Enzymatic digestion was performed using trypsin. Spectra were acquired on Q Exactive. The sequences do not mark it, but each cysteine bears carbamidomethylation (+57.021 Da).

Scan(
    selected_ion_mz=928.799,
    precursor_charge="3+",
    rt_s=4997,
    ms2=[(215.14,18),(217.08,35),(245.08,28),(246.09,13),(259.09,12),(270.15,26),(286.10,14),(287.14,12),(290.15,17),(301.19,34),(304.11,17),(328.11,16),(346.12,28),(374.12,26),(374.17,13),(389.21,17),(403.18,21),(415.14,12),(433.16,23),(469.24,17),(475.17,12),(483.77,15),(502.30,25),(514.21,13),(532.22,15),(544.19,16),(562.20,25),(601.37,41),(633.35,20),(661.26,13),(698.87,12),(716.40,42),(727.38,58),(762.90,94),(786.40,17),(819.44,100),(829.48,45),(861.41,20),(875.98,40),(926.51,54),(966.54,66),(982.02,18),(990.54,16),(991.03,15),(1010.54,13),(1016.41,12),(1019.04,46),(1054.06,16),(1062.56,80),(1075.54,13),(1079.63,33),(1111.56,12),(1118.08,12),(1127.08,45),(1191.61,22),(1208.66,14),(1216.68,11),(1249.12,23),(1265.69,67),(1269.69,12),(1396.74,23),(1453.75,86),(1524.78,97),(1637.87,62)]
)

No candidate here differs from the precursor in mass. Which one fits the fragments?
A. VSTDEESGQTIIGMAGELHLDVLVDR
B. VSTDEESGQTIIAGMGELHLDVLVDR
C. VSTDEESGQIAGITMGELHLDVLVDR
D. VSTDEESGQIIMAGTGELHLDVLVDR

Candidate B.

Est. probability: 99%
Assignments:
819.44,y15 2+
1524.78,y14
762.90,y14 2+
1453.75,y13
1062.56,y20 2+
1265.69,y11
966.54,y8
1637.87,y15
727.38,y13 2+
926.51,y17 2+
1019.04,y19 2+
829.48,y7
1127.08,y21 2+
716.40,y6
601.37,y5
875.98,y16 2+
217.08,internal TD
301.19,y5 2+
1079.63,y9
346.12,internal TDE
245.08,internal DE
270.15,b3-H2O
374.12,internal DEE
502.30,y4
1396.74,y12
1249.12,y23 2+
433.16,internal STDE
1191.61,y22 2+
403.18,b4
633.35,y11 2+
982.02,y18-NH3 2+
215.14,internal TI
389.21,y3
290.15,y2
304.11,internal STD
328.11,internal TDE-H2O
990.54,y18 2+
1054.06,y20-NH3 2+
991.03,y18 2+ M+1
532.22,b5
483.77,y8 2+
1208.66,y10
286.10,internal STD-H2O
514.21,b5-H2O
374.17,internal SGQT
246.09,internal GMG
661.26,b6
1010.54,y19-NH3 2+
259.09,internal EE
475.17,internal TDEE
1118.08,y21-H2O 2+
698.87,y12 2+
287.14,internal GQT
1016.41,b10-H2O